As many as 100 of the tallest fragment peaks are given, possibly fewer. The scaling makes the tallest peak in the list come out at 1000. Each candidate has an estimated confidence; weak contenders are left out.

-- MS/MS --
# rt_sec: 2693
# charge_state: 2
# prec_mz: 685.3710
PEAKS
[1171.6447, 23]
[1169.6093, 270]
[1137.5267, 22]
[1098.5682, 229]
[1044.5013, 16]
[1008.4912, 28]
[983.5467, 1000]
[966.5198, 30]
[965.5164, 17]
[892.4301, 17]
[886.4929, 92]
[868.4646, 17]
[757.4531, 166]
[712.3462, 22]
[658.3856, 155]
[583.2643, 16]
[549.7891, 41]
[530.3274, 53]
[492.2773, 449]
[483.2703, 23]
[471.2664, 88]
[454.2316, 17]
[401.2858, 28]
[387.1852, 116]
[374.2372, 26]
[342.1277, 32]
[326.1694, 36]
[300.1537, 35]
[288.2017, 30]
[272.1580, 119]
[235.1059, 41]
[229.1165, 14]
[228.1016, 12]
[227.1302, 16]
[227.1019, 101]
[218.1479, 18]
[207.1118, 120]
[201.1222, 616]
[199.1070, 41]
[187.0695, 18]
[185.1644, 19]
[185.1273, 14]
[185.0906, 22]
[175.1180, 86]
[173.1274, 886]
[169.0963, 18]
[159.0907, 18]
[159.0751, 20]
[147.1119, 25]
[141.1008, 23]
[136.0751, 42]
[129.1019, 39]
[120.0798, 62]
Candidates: {"SLADPEVQEILR": "confident"}
Molecular formula: C59H100N16O21 | Monoisotopic mass: 1368.7249 Da | Precursor error: +1.9 ppm | Intensity explained: 86% | Cleavages seen: 10 of 11 | Source protein: Stress-induced-phosphoprotein 1 (sti-1, O16259) | Residues: 266-277 | Taxon: Caenorhabditis elegans | Order not shown by the fragments: S1-L2
Annotated peaks:
159.0751: internal-AD-CO
173.1274: a2
175.1180: y1
185.1273: internal-LA
187.0695: internal-AD
199.1070: internal-PE-CO
201.1222: b2
227.1019: internal-PE
229.1165: internal-EV
272.1580: b3
288.2017: y2
300.1537: internal-LAD
326.1694: internal-PEV
342.1277: internal-DPE
387.1852: b4
401.2858: y3
483.2703: y8-H2O(2+)
492.2773: y8(2+)
530.3274: y4
549.7891: y9(2+)
658.3856: y5
712.3462: b7
757.4531: y6
886.4929: y7
966.5198: y8-NH3
983.5467: y8
1098.5682: y9
1169.6093: y10

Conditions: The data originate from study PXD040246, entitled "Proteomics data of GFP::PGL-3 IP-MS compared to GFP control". Sample: Caenorhabditis elegans. The digestion used trypsin. Acquired on Orbitrap Exploris 480 with HCD.